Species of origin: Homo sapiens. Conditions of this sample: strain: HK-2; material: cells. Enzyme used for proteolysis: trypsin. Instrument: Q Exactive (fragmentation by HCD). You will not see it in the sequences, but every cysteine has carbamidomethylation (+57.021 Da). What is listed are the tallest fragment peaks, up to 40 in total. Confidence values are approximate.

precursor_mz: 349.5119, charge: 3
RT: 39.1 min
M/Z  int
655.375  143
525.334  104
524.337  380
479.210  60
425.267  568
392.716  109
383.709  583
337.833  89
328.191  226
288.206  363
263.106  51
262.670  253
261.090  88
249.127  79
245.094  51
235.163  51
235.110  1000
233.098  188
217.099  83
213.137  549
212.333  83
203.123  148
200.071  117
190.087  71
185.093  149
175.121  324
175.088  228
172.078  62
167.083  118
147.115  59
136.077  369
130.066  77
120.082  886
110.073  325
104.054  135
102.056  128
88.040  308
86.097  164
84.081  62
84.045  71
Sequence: DFEMVHLR (0.99)
Modified residues: none | Molecular formula: C46H71N13O13S | Theoretical neutral mass: 1045.5015 Da | Explained intensity: 74% | Backbone bonds with an ion: 6 of 7 | From protein: Rab3 GTPase-activating protein catalytic subunit (RAB3GAP1, Q15042) | Position in protein: 189-196 | Observed mass: 1045.514 Da | Specificity: one end was not made by the enzyme
Fragment assignments: a_2 (235.110) | imm(F) (120.082) | y_6-18^2+ (383.709) | y_3 (425.267) | y_3^2+ (213.137) | y_4 (524.337) | y_2 (288.206) | imm(H) (110.073) | y_1 (175.121) | a_1 (88.040) | y_4^2+ (262.670) | y_5^2+ (328.191) | imm(L/I) (86.097) | y_5 (655.375) | imm(M) (104.054) | imm(E) (102.056) | y_6^2+ (392.716) | imm(E-18) (84.045) | b_2-18 (245.094) | b_2 (263.106)